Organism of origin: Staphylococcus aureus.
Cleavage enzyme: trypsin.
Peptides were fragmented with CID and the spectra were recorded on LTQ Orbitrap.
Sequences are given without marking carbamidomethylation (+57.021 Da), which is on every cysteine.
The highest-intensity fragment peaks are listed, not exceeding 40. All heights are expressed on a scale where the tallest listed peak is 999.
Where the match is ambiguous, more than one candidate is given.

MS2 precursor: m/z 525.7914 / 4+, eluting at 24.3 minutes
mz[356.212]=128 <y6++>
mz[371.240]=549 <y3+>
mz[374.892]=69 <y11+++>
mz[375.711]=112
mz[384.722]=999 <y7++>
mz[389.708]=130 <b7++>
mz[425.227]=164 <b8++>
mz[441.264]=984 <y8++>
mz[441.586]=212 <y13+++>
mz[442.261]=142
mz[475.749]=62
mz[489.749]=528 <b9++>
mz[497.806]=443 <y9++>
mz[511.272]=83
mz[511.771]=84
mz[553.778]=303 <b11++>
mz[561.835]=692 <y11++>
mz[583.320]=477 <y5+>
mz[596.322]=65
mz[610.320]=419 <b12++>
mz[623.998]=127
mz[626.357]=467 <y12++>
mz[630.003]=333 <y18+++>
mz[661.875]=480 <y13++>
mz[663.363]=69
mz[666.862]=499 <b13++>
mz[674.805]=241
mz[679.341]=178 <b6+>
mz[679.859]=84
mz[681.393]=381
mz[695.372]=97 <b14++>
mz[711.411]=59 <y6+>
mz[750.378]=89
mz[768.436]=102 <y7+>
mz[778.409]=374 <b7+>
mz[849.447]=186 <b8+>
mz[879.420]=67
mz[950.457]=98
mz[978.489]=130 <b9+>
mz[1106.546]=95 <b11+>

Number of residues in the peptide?
The peptide is 20 residues long.

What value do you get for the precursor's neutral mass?
Applying (m/z − 1.00728) × 4 yields 2099.136 Da.

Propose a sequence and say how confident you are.
  LVEHEAVAEAGIIGKPDPVR	99%

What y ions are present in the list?
y3, y5, y6, y7, y8, y9, y11, y12, y13 and y18.